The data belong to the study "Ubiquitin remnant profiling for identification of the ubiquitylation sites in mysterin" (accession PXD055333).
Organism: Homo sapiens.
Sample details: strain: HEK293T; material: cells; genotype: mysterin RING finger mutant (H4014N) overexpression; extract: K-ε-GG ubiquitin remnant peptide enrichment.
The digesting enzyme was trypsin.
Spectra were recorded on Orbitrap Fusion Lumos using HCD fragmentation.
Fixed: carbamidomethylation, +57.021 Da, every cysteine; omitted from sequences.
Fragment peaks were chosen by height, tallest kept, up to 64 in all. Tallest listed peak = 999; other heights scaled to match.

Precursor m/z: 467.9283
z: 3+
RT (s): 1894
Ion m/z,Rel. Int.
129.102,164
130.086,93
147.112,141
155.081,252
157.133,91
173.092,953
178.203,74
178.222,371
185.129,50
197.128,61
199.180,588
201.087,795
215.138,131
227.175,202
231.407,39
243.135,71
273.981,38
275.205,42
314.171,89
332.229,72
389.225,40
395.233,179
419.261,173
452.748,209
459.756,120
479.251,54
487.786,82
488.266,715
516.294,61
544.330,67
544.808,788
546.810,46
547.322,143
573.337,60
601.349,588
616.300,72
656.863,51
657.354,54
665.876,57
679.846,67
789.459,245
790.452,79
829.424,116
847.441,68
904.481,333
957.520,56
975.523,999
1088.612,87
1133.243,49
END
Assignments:
147.112	y1
275.205	y2
332.229	y3
419.261	y4
547.322	y5
789.459	y6
395.233	y6²⁺
904.481	y7
452.748	y7²⁺
975.523	y8
488.266	y8²⁺
1088.612	y9
544.808	y9²⁺
601.349	y10²⁺
665.876	y11²⁺
201.087	b2
314.171	b3
129.102	y1-H2O
130.086	y1-NH3
957.520	y8-H2O
656.863	y11-H2O²⁺
657.354	y11-NH3²⁺
173.092	a2
157.133	int(IA-CO)
185.129	int(IA)
199.180	int(II-CO)
215.138	int(EI-CO)
227.175	int(II)
243.135	int(EI)
Putative peptide: AEIIADK(gg)QSGKK 99%
Modified residues: a diglycine remnant of ubiquitin on K7
Chemical formula: C59H104N18O21
Calculated mass: 1400.7623 Da
Mass error: +0.5 ppm
Backbone bonds with an ion: 11 of 11
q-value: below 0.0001
Protein: Heterogeneous nuclear ribonucleoprotein A0 (HNRNPA0, Q13151)
Location: 127-138
Taxon: Homo sapiens
Order taken from the database: none